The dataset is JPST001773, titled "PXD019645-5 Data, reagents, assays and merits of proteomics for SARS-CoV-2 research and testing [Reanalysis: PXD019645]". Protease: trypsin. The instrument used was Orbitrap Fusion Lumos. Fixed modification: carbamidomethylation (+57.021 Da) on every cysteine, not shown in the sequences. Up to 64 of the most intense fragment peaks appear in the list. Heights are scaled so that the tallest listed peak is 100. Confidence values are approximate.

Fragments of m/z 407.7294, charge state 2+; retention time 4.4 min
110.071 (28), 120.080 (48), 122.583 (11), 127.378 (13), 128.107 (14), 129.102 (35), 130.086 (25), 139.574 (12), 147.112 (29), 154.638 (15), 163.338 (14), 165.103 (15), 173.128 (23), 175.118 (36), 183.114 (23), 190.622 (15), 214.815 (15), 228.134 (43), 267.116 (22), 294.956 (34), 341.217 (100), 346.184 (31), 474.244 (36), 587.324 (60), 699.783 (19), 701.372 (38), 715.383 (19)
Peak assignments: 175.118 is y1, 346.184 is y3, 474.244 is y4, 587.324 is y5, 701.372 is y6, 228.134 is b2, 341.217 is b3
Match: LNLQGNR
Probability correct: 50%
Next best: INLQGNR (50%)
The sequence fits with Ile and with Leu.
Measured neutral mass: 813.444 Da